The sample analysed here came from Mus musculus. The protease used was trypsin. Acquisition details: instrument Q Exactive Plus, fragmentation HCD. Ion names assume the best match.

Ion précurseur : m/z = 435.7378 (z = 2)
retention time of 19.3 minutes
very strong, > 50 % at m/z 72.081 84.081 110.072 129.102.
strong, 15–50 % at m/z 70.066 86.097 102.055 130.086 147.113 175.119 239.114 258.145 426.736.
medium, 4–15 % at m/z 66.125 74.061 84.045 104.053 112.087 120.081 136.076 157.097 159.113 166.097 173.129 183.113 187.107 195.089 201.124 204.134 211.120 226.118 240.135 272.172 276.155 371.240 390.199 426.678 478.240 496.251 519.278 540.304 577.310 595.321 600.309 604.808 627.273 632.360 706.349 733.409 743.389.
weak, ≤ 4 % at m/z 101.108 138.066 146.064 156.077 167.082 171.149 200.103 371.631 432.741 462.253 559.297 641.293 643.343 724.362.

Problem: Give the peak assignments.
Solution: 147.113 [y1 +K]; 276.155 [y2 +E]; 462.253 [y4 +SV]; 519.278 [y5 +G]; 632.360 [y6 +L]; 733.409 [y7 +T]; 239.114 [b2 +HT]; 496.251 [b5 +LGS]; 595.321 [b6 +V]; 724.362 [b7 +E]; 129.102 [y1-H2O]; 130.086 [y1-NH3]; 258.145 [y2-H2O]; 478.240 [b5-H2O]; 577.310 [b6-H2O]; 706.349 [b7-H2O]; 211.120 [a2]; 426.736 [p-H2O^2]; 159.113 [int. SV-CO]; 187.107 [int. SV]; 72.081 [immonium V]; 74.061 [immonium T]; 84.045 [immonium E-H2O]; 84.081 [immonium K-NH3]; 86.097 [immonium L/I]; 101.108 [immonium K]; 102.055 [immonium E]; 110.072 [immonium H]

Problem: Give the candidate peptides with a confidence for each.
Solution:
1. HTLGSVEK (99%)

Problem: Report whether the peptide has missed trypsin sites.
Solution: No.

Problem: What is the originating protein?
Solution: TBC1 domain family member 10B (Tbc1d10b, Q8BHL3), residues 548 to 555.

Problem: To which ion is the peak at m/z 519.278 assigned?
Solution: At m/z 519.278 the ion is y5, which denotes the last 5 residues (GSVEK), charge 1+.

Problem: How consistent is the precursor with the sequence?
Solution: By calculation the m/z is 435.7376, which means an error of +0.4 ppm.